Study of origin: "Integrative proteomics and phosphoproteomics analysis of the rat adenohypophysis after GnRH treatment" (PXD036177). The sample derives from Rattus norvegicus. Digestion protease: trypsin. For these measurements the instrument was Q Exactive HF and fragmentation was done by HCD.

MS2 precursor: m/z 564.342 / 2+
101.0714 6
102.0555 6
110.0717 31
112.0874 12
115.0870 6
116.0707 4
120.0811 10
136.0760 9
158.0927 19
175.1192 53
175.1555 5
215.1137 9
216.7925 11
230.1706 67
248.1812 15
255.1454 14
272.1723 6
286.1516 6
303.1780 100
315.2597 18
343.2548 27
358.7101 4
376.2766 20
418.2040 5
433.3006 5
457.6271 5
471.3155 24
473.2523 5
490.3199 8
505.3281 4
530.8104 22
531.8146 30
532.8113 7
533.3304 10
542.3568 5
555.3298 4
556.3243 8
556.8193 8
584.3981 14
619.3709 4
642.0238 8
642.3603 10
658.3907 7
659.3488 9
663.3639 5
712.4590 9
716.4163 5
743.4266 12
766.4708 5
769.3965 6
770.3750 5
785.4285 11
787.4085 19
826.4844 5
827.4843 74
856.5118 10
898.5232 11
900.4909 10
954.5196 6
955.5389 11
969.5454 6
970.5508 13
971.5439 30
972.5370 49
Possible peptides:
* (tmt)-IQASNLPR | near certain, 99%
PTMs: a TMT 6/10/11-plex tag on the N-terminus; Molecular formula: C46[13C]4H87N14[15N]O14; Explained intensity: 29%; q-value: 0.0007; Order taken from the database: S4-N5
Assigned peaks:
- 101.0714: immonium Q
- 112.0874: immonium R-NH3
- 158.0927: y1-NH3
- 175.1192: y1
- 230.1706: cleaved tag
- 255.1454: y2-NH3
- 272.1723: y2
- 315.2597: a1
- 343.2548: b1
- 471.3155: b2
- 542.3568: b3
- 743.4266: b5
- 785.4285: y7
- 856.5118: b6